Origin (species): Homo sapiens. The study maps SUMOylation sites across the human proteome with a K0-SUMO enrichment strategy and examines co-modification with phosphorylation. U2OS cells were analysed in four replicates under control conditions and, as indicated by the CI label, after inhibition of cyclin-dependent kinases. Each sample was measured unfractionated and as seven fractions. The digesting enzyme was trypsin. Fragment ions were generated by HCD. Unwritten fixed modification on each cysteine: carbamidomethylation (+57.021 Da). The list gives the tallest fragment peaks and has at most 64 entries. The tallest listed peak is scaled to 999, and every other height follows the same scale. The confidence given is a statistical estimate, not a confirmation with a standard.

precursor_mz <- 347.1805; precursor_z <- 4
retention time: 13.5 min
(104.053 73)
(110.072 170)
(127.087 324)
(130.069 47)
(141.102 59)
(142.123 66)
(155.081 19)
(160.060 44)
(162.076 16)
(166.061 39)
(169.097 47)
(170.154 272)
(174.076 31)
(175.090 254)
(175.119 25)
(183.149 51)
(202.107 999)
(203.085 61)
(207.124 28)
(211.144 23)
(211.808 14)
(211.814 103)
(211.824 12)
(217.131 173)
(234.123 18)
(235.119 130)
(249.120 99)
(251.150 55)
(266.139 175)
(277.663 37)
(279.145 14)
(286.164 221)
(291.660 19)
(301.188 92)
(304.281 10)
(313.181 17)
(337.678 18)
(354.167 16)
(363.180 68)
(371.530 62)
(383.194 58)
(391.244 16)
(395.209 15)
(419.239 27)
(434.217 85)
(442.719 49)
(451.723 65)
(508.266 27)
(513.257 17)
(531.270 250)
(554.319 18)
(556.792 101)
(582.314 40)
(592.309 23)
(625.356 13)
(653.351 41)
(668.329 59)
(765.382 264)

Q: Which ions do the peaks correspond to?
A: y1 = 175.119; y3 = 363.180; y4 = 434.217; y5 = 531.270; y5^2 = 266.139; y6 = 668.329; y7 = 765.382; y7^2 = 383.194; y8^2 = 451.723; y9^2 = 508.266; y10^2 = 556.792; y10^3 = 371.530; y11^2 = 592.309; y11^3 = 395.209; b2 = 203.085; a2 = 175.090; internal-APLH = 419.239; internal-PLHPH = 582.314; immonium M = 104.053; immonium H = 110.072

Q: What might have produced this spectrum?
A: AMAPLHPHPAGMR
Confidence: very strong
Next best: none